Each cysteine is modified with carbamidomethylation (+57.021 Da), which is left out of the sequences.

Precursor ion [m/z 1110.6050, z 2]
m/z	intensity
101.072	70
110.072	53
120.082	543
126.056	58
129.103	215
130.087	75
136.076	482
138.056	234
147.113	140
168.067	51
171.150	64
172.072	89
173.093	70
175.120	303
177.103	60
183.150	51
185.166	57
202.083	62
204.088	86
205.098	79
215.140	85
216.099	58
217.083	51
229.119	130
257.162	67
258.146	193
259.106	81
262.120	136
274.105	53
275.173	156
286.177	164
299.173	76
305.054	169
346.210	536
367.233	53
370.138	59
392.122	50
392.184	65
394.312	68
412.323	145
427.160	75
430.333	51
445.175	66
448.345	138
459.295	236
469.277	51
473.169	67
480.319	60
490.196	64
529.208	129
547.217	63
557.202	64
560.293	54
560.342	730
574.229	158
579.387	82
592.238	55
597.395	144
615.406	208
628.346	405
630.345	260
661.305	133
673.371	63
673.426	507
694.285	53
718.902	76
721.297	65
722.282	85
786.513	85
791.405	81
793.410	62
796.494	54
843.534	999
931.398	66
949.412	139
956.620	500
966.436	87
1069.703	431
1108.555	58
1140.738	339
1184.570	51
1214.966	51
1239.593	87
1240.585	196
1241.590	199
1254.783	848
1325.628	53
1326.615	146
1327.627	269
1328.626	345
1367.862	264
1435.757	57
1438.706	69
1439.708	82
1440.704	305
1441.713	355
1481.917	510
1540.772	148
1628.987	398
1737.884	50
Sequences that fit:
1. GNSEGFFNINALLGIITLAQK 99%
Modified residues: none
Precursor mass error: +0.2 ppm
Intensity explained: 57%
Order not shown by the fragments: G1-N2, E4-G5
Identified fragments: 101.07 [imm(Q)]; 120.08 [imm(F)]; 129.10 [y1-H2O]; 130.09 [y1-NH3]; 147.11 [y1]; 172.07 [b2]; 177.10 [internal GF-CO]; 202.08 [internal NS]; 205.10 [internal GF]; 215.14 [internal IT]; 217.08 [internal SE]; 257.16 [y2-H2O]; 258.15 [y2-NH3]; 259.11 [b3]; 262.12 [internal FN]; 274.11 [internal SEG]; 275.17 [y2]; 286.18 [internal TLA]; 299.17 [internal INA]; 346.21 [y3]; 370.14 [b4-H2O]; 427.16 [b5-H2O]; 445.18 [b5]; 459.30 [y4]; 560.34 [y5]; 574.23 [b6-H2O]; 592.24 [b6]; 673.43 [y6]; 721.30 [b7-H2O]; 722.28 [b7-NH3]; 786.51 [y7]; 843.53 [y8]; 949.41 [b9-NH3]; 956.62 [y9]; 966.44 [b9]; 1069.70 [y10]; 1140.74 [y11]; 1254.78 [y12]; 1367.86 [y13]; 1481.92 [y14]; 1628.99 [y15]

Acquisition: In terms of species, the sample is from Homo sapiens. Sample details: material: bladder tissue; method: LC-MS/MS, Q Exactive HF. The digesting enzyme was trypsin. Fragmentation mode: HCD.